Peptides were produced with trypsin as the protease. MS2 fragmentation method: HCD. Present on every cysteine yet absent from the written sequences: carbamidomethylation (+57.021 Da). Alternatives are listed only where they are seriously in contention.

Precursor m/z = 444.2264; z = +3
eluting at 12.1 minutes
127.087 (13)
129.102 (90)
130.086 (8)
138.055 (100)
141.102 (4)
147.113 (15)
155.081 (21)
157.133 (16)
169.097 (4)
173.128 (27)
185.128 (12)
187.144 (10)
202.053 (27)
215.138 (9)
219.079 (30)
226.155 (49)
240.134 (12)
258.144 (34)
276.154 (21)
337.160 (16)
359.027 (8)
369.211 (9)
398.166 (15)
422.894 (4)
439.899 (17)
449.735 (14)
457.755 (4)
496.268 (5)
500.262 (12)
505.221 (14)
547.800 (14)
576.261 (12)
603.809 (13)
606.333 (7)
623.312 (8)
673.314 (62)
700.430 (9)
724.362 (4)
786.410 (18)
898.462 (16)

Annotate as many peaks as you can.
147.11: y1 +K
276.15: y2 +E
505.22: y5 +GGD
576.26: y6 +A
673.31: y7 +P
337.16: y7(2+)
898.46: y9 +PK
449.74: y9(2+)
500.26: y10(2+) +T
219.08: b2 +AM(ox)
129.10: y1-18
130.09: y1-17
258.14: y2-18
547.80: y11-18(2+)
155.08: b2-64
369.21: b4-64
422.89: prec-64(3+)
398.17: internal PAGGD

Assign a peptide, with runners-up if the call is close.
AM(ox)LTPKPAGGDEK
ID confidence: 99%
Also possible: none

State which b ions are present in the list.
b2.

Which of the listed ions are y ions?
y1, y2, y5, y6, y7, y9 and y10.